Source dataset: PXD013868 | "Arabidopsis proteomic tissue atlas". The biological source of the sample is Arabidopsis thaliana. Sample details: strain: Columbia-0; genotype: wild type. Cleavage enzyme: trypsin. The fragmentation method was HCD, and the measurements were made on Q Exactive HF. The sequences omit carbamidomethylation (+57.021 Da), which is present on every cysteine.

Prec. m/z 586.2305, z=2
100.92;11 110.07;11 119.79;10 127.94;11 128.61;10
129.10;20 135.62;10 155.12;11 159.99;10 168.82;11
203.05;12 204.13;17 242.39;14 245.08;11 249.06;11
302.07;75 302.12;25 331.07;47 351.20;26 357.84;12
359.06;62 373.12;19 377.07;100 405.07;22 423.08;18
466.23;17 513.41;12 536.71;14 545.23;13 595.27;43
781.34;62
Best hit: ENM(ox)GEEDFGK
Confidence: firm
Theoretical neutral mass: 1170.4499 Da; Error: -3.0 ppm; Explained intensity: 27%; Backbone bonds with an ion: 5 of 9; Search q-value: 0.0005
Labelled peaks: y7 = 781.34, y5 = 595.27, y3 = 351.20, y1-H2O = 129.10, b3-H2O = 373.12, y2 = 204.13, y4 = 466.23